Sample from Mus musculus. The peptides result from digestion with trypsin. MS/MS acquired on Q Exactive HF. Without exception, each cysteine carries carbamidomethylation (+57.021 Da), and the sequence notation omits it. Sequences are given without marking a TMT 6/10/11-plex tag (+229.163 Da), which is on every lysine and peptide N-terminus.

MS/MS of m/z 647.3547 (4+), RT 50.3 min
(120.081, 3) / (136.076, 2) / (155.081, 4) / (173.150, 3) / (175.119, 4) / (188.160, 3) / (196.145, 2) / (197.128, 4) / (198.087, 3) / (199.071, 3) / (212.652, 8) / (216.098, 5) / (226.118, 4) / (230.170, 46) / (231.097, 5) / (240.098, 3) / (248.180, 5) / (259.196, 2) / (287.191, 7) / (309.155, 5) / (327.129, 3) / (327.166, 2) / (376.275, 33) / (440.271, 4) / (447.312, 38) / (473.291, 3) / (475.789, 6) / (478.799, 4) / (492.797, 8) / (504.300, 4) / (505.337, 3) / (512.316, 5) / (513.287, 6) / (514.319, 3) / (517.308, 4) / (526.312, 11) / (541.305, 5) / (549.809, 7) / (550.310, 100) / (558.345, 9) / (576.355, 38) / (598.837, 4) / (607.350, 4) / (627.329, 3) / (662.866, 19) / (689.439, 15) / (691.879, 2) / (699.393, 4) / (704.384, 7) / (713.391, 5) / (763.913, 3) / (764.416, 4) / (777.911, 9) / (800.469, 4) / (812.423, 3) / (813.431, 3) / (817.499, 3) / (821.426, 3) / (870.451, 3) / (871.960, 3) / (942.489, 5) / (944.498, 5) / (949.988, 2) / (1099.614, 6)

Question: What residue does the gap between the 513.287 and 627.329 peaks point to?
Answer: The two peaks differ by 114.042; this matches asparagine (N), residue mass 114.043.

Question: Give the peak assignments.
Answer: 198.087 SQ-H2O internal | 216.098 SQ internal | 226.118 PQ internal | 230.170 cleaved tag | 231.097 TE internal | 259.196 a1 | 287.191 b1 | 309.155 PQT-H2O internal | 327.166 PQT internal | 376.275 y1 | 447.312 y2 | 473.291 KD internal | 492.797 b5^2 | 513.287 b3 | 541.305 b6-H2O^2 | 550.310 b6^2 | 558.345 y3-H2O | 576.355 y3 | 598.837 b7^2 | 627.329 b4 | 662.866 b8^2 | 689.439 y4 | 704.384 b9-H2O^2 | 713.391 b9^2 | 777.911 b10^2 | 800.469 y5-NH3 | 812.423 b11-H2O^2 | 813.431 PENKD internal | 817.499 y5 | 821.426 b11^2 | 1099.614 b6

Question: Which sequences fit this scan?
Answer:
1. GPENKDPQTESQQLEAK | firm

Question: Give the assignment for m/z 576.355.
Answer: The identity of the m/z 576.355 peak is y3: the last 3 residues (EAK), charge 1+.

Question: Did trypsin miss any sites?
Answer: Missed sites: 1, after K5.

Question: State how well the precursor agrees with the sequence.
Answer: m/z calculated: 647.3549. Resulting error: -0.3 ppm.